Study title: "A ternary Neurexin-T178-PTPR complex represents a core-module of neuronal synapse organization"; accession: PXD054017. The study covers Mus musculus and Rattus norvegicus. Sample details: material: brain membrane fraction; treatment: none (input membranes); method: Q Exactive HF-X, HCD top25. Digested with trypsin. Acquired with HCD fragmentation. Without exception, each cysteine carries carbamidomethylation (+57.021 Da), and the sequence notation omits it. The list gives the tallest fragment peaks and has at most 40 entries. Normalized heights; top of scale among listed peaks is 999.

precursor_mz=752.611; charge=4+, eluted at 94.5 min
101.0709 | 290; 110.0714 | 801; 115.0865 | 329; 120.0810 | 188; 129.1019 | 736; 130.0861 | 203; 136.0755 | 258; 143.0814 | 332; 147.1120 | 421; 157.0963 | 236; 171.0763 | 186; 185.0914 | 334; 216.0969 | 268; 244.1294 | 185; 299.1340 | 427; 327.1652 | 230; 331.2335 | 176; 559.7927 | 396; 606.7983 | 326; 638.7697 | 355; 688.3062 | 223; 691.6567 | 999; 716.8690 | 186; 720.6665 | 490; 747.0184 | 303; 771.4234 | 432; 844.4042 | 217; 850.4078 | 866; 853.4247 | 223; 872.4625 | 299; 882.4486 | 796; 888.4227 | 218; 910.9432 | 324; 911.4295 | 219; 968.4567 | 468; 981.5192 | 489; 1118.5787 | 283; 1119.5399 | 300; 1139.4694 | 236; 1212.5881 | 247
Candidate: AATTN[Deamidated]PSQGEDLKMDEGNFKTPDIDLAK
How sure: 40%
Other candidates: AATTNPSQ[Deamidated]GEDLKMDEGNFKTPDIDLAK (20%); AATTNPSQGEDLKMDEGN[Deamidated]FKTPDIDLAK (20%)
Same sequence; the site is what is uncertain.
Precursor neutral mass: 3006.415 Da
Annotation (first sequence):
* 129.1019 = y(1)-H2O
* 771.4234 = y(7)
* 147.1120 = y(1)
* 143.0814 = b(2)
* 115.0865 = a(2)
* 872.4625 = y(8)
* 101.0709 = imm Q
* 327.1652 = b(4)-H2O
* 888.4227 = y(24) 3+
* 130.0861 = y(1)-NH3
* 120.0810 = imm F
* 244.1294 = b(3)
* 331.2335 = y(3)